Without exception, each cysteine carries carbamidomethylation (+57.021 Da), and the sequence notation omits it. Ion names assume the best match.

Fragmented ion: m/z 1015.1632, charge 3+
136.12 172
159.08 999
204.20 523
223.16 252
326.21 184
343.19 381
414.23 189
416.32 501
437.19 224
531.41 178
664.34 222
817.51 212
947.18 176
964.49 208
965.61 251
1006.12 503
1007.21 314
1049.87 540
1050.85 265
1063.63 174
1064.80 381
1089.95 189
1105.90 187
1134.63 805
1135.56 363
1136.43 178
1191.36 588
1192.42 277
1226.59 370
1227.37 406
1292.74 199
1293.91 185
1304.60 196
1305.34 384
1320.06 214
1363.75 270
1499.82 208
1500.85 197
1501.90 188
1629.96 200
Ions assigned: 416.32 y4+ | 531.41 y5+ +D | 817.51 y8+ +TAN | 964.49 y9+ +F | 1063.63 y10+ +V | 1499.82 y14+ | 1226.59 y23++ | 1304.60 y24++ +K[Formyl] | 437.19 b3+ +SYW | 664.34 b5+ +K[Formyl]A | 223.16 a2+ | 1105.90 y20++ or b19-NH3++ | 136.12 Imm-Y | 159.08 Imm-W | 1500.85 y14+ 13C
Likeliest peptide: SYWK[Formyl]ALGISPFHEHAEVVFTANDSGPR (less likely, 35%)

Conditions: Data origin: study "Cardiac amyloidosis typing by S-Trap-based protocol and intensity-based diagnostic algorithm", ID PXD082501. The material is from Homo sapiens. Proteins were proteolysed with trypsin. Data were collected with HCD fragmentation on Orbitrap Fusion. Fragment m/z values are accurate only to about 0.5.